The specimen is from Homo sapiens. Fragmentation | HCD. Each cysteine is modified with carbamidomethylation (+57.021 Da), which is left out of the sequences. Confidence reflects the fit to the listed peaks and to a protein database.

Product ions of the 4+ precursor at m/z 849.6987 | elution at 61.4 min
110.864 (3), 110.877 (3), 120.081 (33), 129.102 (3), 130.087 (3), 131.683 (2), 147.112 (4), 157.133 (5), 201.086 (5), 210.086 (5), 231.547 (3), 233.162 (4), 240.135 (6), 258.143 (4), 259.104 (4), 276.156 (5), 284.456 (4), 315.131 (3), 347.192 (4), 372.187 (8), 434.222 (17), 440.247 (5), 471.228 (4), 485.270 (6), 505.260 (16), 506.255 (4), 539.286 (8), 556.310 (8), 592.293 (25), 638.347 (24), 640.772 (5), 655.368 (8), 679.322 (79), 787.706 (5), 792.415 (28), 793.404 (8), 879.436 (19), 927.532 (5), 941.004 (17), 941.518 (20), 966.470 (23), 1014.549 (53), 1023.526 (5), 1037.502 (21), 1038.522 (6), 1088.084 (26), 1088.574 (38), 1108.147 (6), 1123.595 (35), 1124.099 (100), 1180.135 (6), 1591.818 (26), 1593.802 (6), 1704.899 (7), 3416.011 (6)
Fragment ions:
mz,ion
120.081,immonium F
129.102,y1-H2O
130.087,y1-NH3
147.112,y1
201.086,internal-AE
258.143,y2-H2O
259.104,b3
276.156,y2
347.192,y3
372.187,b4
434.222,y4
440.247,internal-VPDK
485.270,b5
505.260,y5
539.286,b6-NH3
556.310,b6
592.293,y6
638.347,b7-NH3
655.368,b7
679.322,y7
792.415,y8
879.436,y9
941.004,b17²⁺
966.470,y10
1014.549,b18²⁺
1037.502,y11
1088.084,b19²⁺
1123.595,b20²⁺
1180.135,b21²⁺
Ranking:
#1 SGNLIAVPDKNYIRPEIFFALASSLSSASAEK | 99%
Modified residues: none; Error: -3.4 ppm; Matched intensity: 63%; Species: Homo sapiens